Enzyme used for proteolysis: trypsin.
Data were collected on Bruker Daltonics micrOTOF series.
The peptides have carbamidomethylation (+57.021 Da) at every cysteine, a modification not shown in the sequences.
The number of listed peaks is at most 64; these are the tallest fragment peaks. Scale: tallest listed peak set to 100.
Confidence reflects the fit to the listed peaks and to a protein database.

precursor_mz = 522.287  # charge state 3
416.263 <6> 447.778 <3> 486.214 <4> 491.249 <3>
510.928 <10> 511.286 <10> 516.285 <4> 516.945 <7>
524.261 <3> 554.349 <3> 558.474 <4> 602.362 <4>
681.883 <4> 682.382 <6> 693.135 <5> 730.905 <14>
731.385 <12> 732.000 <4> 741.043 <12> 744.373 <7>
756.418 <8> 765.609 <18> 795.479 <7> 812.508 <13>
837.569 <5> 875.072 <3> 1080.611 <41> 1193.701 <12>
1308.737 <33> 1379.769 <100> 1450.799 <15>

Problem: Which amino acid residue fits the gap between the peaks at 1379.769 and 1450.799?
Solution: Gap of 71.030 observed, consistent with residue mass 71.037 for alanine (A).

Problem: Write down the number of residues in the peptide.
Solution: Residue count: 14.

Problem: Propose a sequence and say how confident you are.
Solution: NAADIDAVLEHLRK (confidence 99%)

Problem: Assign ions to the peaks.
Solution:
| m/z | ion |
|---|---|
| 447.778 | y7++ |
| 516.285 | parent-H2O+++ |
| 681.883 | y12-NH3++ |
| 682.382 | y12-NH3++ isotope |
| 795.479 | y6 |
| 1080.611 | y9 |
| 1193.701 | y10 |
| 1308.737 | y11 |
| 1379.769 | y12 |
| 1450.799 | y13 |

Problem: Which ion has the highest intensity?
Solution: The peak at m/z 1379.769 belongs to y12, i.e. the last 12 residues (ADIDAVLEHLRK), charge 1+.

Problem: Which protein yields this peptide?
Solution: protein-disulfide reductase (P43SY_005178, A0AAD5LJ82, Pythium insidiosum), residues 133 to 146.